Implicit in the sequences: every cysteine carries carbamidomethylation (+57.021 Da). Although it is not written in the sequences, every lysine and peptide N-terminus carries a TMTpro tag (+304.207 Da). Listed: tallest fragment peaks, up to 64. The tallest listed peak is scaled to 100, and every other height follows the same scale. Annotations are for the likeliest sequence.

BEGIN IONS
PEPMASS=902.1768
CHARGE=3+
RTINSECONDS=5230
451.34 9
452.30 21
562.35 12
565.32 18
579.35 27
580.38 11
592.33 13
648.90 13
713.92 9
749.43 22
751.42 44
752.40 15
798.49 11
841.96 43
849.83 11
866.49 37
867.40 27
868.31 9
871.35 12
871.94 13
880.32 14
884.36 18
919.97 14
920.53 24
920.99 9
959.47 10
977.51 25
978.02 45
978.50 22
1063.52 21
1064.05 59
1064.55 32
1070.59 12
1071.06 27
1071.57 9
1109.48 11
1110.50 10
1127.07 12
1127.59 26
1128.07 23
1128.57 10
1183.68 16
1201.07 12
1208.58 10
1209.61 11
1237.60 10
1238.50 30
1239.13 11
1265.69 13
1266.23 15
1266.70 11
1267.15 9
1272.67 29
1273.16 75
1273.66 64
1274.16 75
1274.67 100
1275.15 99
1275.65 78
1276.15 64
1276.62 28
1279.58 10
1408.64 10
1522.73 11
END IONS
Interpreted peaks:
  451.34 y(1) +K
  579.35 y(2) +Q
  1183.68 y(5) +KGD
  592.33 y(5) 2+
  648.90 y(6) 2+ +I
  749.43 y(8) 2+ +AE
  798.49 y(9) 2+ +V
  920.53 y(11) 2+ +NE
  1071.06 y(13) 2+ +WD
  1127.07 y(14) 2+ +I
  452.30 b(1) +F
  565.32 b(2) +I
  866.49 b(4) +WD
  1109.48 b(6) +NE
  1208.58 b(7) +V
  1279.58 b(8) +A
  1408.64 b(9) +E
  1064.05 b(13) 2+
  1128.07 b(14) 2+ +Q
  562.35 y(2)-NH3
  751.42 y(4) or b(3)
  977.51 y(12) 2+ or b(11) 2+
  580.38 y(2) isotope
Sequence: FIWDNEVAEIKGDQK, 0.99
PTMs: only the fixed ones
Formula: C105[13C]21H197N23[15N]6O35
Intensity explained: 29%
Measured neutral mass: 2703.509 Da
Stretches of unproven order: W3-D4, N5-E6, K11-D13

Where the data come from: Organism: Streptomyces formicae. Sample conditions: material: whole-cell biomass; medium: SFM agar; time: 5 days growth. Protease: trypsin. Fragment spectra were generated by CID and measured on Orbitrap Eclipse. Fragment m/z values are accurate only to about 0.5.